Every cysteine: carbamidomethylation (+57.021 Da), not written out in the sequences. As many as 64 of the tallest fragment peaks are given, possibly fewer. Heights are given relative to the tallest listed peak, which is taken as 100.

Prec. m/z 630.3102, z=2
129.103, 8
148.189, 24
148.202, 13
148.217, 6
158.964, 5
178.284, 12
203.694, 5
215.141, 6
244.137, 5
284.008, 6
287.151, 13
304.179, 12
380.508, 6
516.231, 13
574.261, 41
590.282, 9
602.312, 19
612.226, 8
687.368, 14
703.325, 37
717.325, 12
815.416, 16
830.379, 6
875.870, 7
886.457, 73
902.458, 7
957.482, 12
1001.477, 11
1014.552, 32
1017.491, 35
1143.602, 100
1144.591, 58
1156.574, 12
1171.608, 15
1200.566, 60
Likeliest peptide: LEDALQQAKED [0.99]
Formula: C52H86N14O22
Intensity explained: 53%
Bond coverage: 7 of 10
Residues whose order the peaks leave open: L1-E2, A4-Q6
Matched peaks:
a2: 215.141
z5: 574.261
y5: 590.282
c6: 687.368
z6+1: 703.325
c7: 815.416
c8: 886.457
y8: 902.458
z9: 1001.477
c9: 1014.552
y9: 1017.491
c10: 1143.602

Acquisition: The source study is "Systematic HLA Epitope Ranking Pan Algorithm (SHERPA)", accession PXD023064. Species: Homo sapiens. Proteolytic digestion was not part of the sample preparation. Fragmentation: EThcD; instrument: Orbitrap Fusion Lumos.